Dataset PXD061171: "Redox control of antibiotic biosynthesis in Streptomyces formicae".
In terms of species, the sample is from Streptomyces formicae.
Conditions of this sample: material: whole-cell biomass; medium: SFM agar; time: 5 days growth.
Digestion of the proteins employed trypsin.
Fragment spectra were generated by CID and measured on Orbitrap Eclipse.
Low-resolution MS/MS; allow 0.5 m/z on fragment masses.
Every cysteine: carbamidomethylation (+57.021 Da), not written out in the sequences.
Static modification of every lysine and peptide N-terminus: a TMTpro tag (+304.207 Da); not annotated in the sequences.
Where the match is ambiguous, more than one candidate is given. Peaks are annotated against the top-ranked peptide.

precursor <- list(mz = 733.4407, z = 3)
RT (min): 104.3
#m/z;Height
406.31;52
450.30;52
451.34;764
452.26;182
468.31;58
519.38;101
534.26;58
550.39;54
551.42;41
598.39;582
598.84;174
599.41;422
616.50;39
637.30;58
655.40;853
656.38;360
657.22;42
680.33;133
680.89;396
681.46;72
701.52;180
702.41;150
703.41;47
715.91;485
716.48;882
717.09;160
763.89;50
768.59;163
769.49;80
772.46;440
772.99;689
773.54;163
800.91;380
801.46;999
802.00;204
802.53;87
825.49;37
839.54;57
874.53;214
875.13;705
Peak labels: b13++ at 801.46 | y3+ at 655.40 | y1+ at 451.34 | y2+ at 598.39 | b11++ at 715.91 | b12++ at 772.46 | b10++ at 680.89 | y3+ M+1 at 656.38 | b14++ at 874.53 | y1+ M+1 at 452.26 | a4+ at 701.52 | b9++ at 598.84 | y4+ at 768.59 | b2+ at 519.38 | y4+ M+1 at 769.49 | y5+ at 839.54 | b1+ at 406.31 | b3+ at 616.50
Candidate peptides:
1) TLPIPGLAEYAIGFK - 99%
Precursor error: -0.2 ppm
Explained intensity: 57%
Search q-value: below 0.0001
From protein: NADH dehydrogenase (KY5_3851c, A0A291QAY0)
Residues: 139-153
Organism: Streptomyces formicae
Observed mass: 2197.300 Da
Order not fixed by the main ion series: I4-E9